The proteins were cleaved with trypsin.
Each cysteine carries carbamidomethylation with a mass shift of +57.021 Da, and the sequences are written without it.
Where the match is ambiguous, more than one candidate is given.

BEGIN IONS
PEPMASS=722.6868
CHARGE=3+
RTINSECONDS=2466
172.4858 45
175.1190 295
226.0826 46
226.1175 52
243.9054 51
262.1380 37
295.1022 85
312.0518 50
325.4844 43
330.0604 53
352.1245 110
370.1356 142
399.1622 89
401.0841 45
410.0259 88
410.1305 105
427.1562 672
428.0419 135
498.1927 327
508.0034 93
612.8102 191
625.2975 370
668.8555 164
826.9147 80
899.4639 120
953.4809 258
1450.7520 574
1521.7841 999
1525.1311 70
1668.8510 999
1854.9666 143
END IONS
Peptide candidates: {"(-17.03)-QNSGGAFANINRPVSGATHER": "probable, 90%"}
PTMs: cyclisation to pyroglutamate on the N-terminus
Formula: C90H140N32O31
Precursor mass error: +1.1 ppm
Matched intensity: 74%
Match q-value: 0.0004
Residues whose order the peaks leave open: Q1-N2, S3-G4, I10-R12, P13-E20
Fragment assignments:
m/z 175.1190: y1
m/z 226.0826: b2
m/z 295.1022: b3-H2O
m/z 352.1245: b4-H2O
m/z 370.1356: b4
m/z 399.1622: a5
m/z 410.1305: b5-NH3
m/z 427.1562: b5
m/z 498.1927: b6
m/z 668.8555: y12^2
m/z 953.4809: y9
m/z 1450.7520: y13
m/z 1521.7841: y14
m/z 1668.8510: y15